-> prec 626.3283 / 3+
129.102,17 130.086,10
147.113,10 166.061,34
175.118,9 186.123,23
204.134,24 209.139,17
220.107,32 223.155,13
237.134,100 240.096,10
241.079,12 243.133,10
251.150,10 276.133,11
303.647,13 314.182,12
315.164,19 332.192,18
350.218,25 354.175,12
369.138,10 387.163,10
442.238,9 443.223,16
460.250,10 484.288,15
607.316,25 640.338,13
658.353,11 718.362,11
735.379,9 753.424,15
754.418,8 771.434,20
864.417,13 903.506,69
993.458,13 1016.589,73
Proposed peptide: NAK(cam)ISSLLEEQFQQGK 0.55; (cam)-NAKISSLLEEQFQQGK 0.15; none of these 0.30
Peak assignments, taking the likeliest candidate: 129.102 is y1-H2O; 130.086 is y1-NH3; 147.113 is y1; 186.123 is y2-H2O; 204.134 is y2; 314.182 is y3-H2O; 315.164 is y3-NH3; 332.192 is y3; 354.175 is b3-NH3; 442.238 is y4-H2O; 443.223 is y4-NH3; 460.250 is y4; 484.288 is b4; 607.316 is y5; 640.338 is b6-H2O; 658.353 is b6; 735.379 is y6; 753.424 is b7-H2O; 754.418 is b7-NH3; 771.434 is b7; 864.417 is y7; 993.458 is y8

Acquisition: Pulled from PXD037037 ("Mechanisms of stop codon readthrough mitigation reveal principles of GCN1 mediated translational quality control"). The study covers Caenorhabditis elegans and Homo sapiens. Peptides were generated by digestion with trypsin. Spectra were acquired by HCD fragmentation; the instrument was Q Exactive HF.